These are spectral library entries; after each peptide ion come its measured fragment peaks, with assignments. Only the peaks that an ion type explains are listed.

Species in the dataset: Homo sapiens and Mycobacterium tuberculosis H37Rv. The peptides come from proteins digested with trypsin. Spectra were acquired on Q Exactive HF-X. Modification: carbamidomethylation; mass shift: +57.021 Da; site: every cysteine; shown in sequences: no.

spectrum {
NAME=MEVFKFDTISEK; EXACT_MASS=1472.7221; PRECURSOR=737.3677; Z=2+
m/z  相対強度  帰属
102.055  10  Imm-E
104.053  28  Imm-M
120.081  36  Imm-F
129.102  86  y1-H2O
130.086  27  y1-NH3
147.113  38  y1
173.128  11  int IS-CO
183.112  4  int IS-H2O
187.144  5  int TI-CO
197.128  4  int TI-H2O
201.123  10  int IS
215.139  4  int TI
217.081  5  int DT
219.149  10  int VF-CO
229.118  5  int EV
233.095  37  a2
247.143  5  int VF
258.145  19  y2-H2O
261.090  100  b2
276.155  12  y2
276.170  17  int FK
346.138  3  int FDT-H2O
360.158  36  b3
363.187  26  y3
364.148  3  int FDT
476.270  5  y4
479.229  4  a4
484.258  11  y8^2
507.226  5  b4
557.793  13  y9^2
577.318  18  y5
607.326  13  y10^2
662.840  4  y11-H2O^2
671.846  4  y11^2
692.346  16  y6
782.388  5  b6
821.404  7  y7-H2O
839.414  56  y7
897.422  6  b7
949.491  5  y8-H2O
967.509  39  y8
1096.562  4  y9-H2O
1114.577  38  y9
1213.649  13  y10
}
Probability correct: 0.99